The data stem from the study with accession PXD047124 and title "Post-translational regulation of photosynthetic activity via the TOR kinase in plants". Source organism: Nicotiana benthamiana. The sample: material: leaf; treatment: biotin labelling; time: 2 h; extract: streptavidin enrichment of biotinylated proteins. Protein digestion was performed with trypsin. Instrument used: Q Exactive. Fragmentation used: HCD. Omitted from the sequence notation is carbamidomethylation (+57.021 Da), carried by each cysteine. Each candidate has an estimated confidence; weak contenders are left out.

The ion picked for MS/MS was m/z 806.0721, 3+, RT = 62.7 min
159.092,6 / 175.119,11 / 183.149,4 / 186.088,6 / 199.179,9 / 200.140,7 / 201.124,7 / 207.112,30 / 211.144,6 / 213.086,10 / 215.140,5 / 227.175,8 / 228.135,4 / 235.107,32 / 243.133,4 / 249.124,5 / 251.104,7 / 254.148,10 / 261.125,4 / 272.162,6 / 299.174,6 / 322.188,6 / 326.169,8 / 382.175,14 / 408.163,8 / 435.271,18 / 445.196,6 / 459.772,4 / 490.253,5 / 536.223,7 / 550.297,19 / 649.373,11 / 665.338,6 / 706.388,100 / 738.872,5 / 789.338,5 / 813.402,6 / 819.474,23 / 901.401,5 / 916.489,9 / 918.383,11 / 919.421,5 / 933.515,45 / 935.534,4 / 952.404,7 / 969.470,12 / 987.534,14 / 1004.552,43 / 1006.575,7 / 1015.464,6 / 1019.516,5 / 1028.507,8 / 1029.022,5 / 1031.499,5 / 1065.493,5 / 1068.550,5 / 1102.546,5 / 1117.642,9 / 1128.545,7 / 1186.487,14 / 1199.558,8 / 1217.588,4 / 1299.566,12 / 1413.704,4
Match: SFFPYM[+15.9949]QGPDLLANLGVDIFR, 99%
Formula: C113H166N26O31S | Theoretical neutral mass: 2415.1933 Da | Explained intensity: 67% | Bond coverage: 13 of 20 | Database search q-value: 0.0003
Assigned peaks:
175.12 → y1
322.19 → y2
435.27 → y3
550.30 → y4
649.37 → y5
706.39 → y6
819.47 → y7
933.52 → y8
1004.55 → y9
1117.64 → y10
235.11 → b2
382.18 → b3
1186.49 → b10
1299.57 → b11
916.49 → y8-NH3
987.53 → y9-NH3
207.11 → a2
186.09 → int QG
199.18 → int LL-CO
200.14 → int NL-CO
213.09 → int PD
227.18 → int LL
228.14 → int NL
261.13 → int PY
326.17 → int PDL